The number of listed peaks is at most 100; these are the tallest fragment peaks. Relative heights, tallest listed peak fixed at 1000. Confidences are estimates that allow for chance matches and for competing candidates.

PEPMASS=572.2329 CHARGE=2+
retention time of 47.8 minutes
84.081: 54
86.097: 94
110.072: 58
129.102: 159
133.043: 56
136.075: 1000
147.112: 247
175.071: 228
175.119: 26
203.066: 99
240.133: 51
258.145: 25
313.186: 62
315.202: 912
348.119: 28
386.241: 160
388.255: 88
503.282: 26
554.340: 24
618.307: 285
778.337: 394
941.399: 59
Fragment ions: 84.08 = imm K-NH3 | 86.10 = imm L/I | 129.10 = y1-H2O | 133.04 = imm C(cam) | 136.08 = imm Y | 147.11 = y1 | 175.07 = a2 | 203.07 = b2 | 258.15 = y2-NH3 | 348.12 = b3-H2O | 388.26 = y3 | 503.28 = y4 | 618.31 = y5 | 778.34 = y6 | 941.40 = y7
Assignment: DSYC[+57.0215]N[+0.9840]DLQK
Certainty: 99%
Modifications: carbamidomethylation on C4 and deamidation on N5
Formula: C46H70N12O20S
Theoretical neutral mass: 1142.4550 Da
Matched intensity: 69%
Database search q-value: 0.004
Protein match: Lysine--tRNA ligase (lysS, Q88MS3)
Position in protein: 43-51
Neutral mass: 1142.451 Da

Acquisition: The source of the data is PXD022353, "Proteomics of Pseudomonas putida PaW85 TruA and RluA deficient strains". Species sampled: Pseudomonas putida KT2440. Experimental condition: strain: PaW85 (KT2440 isogenic); material: whole cells; genotype: rluA deletion; medium: M9 glucose + casamino acids; time: mid-log phase. For digestion, trypsin was used. Tandem mass spectra were obtained on LTQ Orbitrap XL.